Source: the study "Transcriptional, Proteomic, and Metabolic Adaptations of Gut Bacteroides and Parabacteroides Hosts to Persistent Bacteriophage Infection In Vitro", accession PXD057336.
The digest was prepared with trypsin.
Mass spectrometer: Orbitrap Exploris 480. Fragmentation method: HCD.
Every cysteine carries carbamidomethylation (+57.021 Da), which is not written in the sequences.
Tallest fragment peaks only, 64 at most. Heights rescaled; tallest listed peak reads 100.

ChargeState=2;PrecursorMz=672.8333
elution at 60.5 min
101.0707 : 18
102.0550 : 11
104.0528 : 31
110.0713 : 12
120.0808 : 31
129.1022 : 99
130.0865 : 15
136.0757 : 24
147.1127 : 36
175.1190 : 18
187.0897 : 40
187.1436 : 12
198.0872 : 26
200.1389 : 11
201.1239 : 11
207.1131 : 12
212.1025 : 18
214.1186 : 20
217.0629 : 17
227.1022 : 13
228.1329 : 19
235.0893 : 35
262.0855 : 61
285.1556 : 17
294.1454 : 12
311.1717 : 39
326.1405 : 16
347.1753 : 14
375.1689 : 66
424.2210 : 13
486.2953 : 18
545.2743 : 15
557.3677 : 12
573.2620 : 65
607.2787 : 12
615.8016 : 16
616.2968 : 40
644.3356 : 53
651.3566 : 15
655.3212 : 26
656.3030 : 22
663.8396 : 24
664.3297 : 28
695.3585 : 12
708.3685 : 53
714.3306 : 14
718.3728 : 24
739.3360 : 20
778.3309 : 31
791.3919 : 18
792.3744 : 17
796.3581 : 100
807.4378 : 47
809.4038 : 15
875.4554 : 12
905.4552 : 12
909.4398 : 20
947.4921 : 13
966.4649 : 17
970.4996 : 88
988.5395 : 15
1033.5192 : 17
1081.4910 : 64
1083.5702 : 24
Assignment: M[Oxidation]NIYVGNLNYK [leaning] or M[Oxidation]NLYVGNLNYK [doubtful]
Observed mass: 1343.652 Da
Fragment annotation under the best match: 104.0528 [imm M]; 129.1022 [y1-18]; 130.0865 [y1-17]; 136.0757 [imm Y]; 147.1127 [y1]; 198.0872 [b2-64]; 262.0855 [b2]; 285.1556 [int(GNL)]; 311.1717 [b3-64]; 347.1753 [a3]; 375.1689 [b3]; 424.2210 [y3]; 664.3297 [precursor-17^2+]; 708.3685 [y6]; 807.4378 [y7]; 970.4996 [y8]; 1083.5702 [y9]